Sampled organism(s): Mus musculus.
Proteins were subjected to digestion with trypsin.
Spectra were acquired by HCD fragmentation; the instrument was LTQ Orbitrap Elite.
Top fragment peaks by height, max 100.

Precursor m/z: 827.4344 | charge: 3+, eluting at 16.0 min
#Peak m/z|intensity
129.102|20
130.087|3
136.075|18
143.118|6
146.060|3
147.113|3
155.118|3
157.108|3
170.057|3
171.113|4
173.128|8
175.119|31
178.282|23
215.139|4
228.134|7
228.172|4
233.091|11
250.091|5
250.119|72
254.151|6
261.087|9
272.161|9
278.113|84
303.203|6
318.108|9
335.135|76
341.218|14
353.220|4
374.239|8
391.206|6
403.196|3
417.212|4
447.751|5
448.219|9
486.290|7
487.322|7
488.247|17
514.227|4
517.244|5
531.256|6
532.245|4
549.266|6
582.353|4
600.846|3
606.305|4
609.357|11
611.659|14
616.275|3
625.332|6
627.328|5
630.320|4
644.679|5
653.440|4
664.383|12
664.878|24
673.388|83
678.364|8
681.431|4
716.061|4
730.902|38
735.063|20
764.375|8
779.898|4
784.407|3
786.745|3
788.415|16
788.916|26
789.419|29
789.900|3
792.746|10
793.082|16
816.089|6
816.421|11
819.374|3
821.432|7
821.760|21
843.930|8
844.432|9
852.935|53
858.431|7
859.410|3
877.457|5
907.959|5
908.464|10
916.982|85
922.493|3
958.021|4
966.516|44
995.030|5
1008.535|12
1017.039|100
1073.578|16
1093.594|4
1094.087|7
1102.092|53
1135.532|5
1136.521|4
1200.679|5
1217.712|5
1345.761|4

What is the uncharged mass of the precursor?
Using (m/z − 1.00728) × 3, the mass is 2479.281 Da.

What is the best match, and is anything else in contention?
* NYGITVKEDDQPLLIHRPSER | 99%

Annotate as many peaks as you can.
136.075 = imm Y, 143.118 = internal GI-CO, 157.108 = y1-H2O, 171.113 = internal GI, 175.119 = y1, 215.139 = internal IT, 228.172 = internal VK, 250.119 = a2, 254.151 = internal GIT-H2O, 261.087 = b2-NH3, 272.161 = internal GIT, 278.113 = b2, 318.108 = b3-NH3, 335.135 = b3, 391.206 = y6 2+, 447.751 = y7 2+, 448.219 = b4, 488.247 = y4, 531.256 = b5-H2O, 532.245 = b5-NH3, 549.266 = b5, 600.846 = y10-NH3 2+, 609.357 = y10 2+, 630.320 = b6-H2O, 664.383 = y11-H2O 2+, 664.878 = y11-NH3 2+, 673.388 = y11 2+, 716.061 = y18 3+, 730.902 = y12 2+, 735.063 = y19 3+, 764.375 = y6-NH3, 779.898 = y13-NH3 2+, 788.415 = y13 2+, 788.916 = y13 2+ M+1, 789.419 = y20 3+, 821.432 = parent-H2O 3+, 821.760 = parent-NH3 3+, 843.930 = y14-H2O 2+, 844.432 = y14-H2O 2+ M+1, 852.935 = y14 2+, 877.457 = y7-NH3, 908.464 = y15-NH3 2+, 916.982 = y15 2+, 966.516 = y16 2+, 1008.535 = y17-NH3 2+, 1017.039 = y17 2+, 1073.578 = y18 2+, 1102.092 = y19 2+, 1135.532 = b10, 1200.679 = y10-NH3, 1217.712 = y10, 1345.761 = y11